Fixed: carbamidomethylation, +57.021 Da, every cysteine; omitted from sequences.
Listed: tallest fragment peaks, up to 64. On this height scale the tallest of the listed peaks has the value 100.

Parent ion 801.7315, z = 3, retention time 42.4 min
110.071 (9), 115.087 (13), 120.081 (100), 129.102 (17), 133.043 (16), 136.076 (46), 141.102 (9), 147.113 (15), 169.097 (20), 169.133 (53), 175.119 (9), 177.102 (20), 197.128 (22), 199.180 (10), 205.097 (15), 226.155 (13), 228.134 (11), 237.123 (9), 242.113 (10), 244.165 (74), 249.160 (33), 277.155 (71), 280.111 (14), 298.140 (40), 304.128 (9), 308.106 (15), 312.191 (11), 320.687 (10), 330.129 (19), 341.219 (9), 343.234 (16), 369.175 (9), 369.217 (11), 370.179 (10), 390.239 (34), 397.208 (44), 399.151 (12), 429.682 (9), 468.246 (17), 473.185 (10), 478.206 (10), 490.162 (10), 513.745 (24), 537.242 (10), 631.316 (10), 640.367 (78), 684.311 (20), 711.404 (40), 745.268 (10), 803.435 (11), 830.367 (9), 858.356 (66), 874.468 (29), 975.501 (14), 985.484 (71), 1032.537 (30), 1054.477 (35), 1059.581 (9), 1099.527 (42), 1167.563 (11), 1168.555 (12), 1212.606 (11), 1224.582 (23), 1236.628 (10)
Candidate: [Carbamyl]-LNDGHFMPVLGFGTYAPAEVPK - 0.99
PTMs: carbamylation on the N-terminus; Measured neutral mass: 2402.173 Da
Ions assigned:
110.071 → immonium H
120.081 → immonium F
129.102 → a1
136.076 → immonium Y
141.102 → int(AP-CO)
147.113 → y1
169.097 → int(AP)
169.133 → int(PV-CO)
177.102 → int(GF-CO)
197.128 → int(PV)
205.097 → int(GF)
226.155 → y2-H2O
244.165 → y2
298.140 → int(PAE)
320.687 → y6++
343.234 → y3
369.175 → int(APAE)
397.208 → int(PAEV)
429.682 → b7++
478.206 → b8++
640.367 → y6
711.404 → y7
830.367 → a7
858.356 → b7
874.468 → y8
1032.537 → y10
1054.477 → b9
1167.563 → b10
1224.582 → b11
1236.628 → y12

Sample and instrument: Taxonomy: Homo sapiens. The sample: run type: fraction series; strain: HCCLM3; material: cells; health: hepatocellular carcinoma; method: Q Exactive, data-dependent LC-MS/MS. MS2 fragmentation method: HCD.